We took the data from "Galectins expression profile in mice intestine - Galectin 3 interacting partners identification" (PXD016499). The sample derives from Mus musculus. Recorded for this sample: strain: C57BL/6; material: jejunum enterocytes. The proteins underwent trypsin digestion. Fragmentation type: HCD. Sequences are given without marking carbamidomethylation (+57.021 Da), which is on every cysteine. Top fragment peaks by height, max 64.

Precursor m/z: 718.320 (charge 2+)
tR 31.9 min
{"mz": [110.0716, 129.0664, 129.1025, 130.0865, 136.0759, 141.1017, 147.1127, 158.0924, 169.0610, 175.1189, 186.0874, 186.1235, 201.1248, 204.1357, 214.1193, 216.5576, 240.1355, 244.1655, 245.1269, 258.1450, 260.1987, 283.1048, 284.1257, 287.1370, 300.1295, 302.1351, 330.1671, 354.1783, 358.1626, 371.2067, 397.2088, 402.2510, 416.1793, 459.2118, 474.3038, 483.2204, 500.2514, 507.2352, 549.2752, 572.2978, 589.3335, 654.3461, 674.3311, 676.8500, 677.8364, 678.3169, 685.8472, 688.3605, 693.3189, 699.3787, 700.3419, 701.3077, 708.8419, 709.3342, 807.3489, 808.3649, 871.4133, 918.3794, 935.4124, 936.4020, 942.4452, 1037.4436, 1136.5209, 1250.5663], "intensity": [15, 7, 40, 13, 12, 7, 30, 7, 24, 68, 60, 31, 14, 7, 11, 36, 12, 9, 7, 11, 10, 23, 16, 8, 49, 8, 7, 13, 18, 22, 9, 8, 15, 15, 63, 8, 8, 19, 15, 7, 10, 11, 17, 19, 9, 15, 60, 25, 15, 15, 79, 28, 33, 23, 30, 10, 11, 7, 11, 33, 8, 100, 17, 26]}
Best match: GQNVTEEECLEK
Confidence in the match: 0.99
Modifications: only the fixed ones | Elemental formula: C57H94N16O25S | Theoretical neutral mass: 1434.6297 Da | Backbone bonds with an ion: 8 of 11 | Protein: Glycolipid transfer protein (Gltp, Q9JL62) | Position in protein: 168-179 | Order not shown by the fragments: G1-Q2, C9-E11
Ions assigned: y1 (147.1127), y4 (549.2752), y5 (678.3169), y6 (807.3489), y7 (936.4020), y8 (1037.4436), y9 (1136.5209), y10 (1250.5663), b2 (186.0874), b3 (300.1295), b5 (500.2514), y1-H2O (129.1025), y1-NH3 (130.0865), y2-H2O (258.1450), y7-H2O (918.3794), b2-NH3 (169.0610), b3-NH3 (283.1048), b5-NH3 (483.2204), a2 (158.0924), internal VTE (330.1671), internal VTEE (459.2118)